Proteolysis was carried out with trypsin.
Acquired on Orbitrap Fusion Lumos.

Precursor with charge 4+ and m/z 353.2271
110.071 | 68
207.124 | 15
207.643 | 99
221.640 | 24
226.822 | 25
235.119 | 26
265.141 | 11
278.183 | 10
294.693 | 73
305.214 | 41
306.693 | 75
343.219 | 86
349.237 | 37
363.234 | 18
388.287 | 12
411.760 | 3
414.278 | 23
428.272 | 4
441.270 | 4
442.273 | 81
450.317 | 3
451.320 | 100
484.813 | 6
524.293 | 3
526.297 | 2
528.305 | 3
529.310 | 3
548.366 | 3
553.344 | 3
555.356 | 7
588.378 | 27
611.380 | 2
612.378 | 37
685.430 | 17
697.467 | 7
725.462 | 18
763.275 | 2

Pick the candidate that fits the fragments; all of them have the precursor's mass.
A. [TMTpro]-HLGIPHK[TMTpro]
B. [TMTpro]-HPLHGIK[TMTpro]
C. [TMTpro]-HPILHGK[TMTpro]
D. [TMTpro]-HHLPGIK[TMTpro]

(A)
Series b and y, matched ions: 16 for A, 4 for B, 4 for C and 4 for D.

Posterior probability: 0.99
Marked peaks: {"imm. H": 110.07, "int PH-CO": 207.12, "b1^2": 221.64, "int PH": 235.12, "b2^2": 278.18, "y2^2": 294.69, "cleaved tag": 305.21, "b3^2": 306.69, "y3^2": 343.22, "b4^2": 363.23, "b5^2": 411.76, "a1": 414.28, "y5^2": 428.27, "b1": 442.27, "y1": 451.32, "y6^2": 484.81, "b2": 555.36, "y2": 588.38, "b3": 612.38, "y3": 685.43, "a4": 697.47, "b4": 725.46}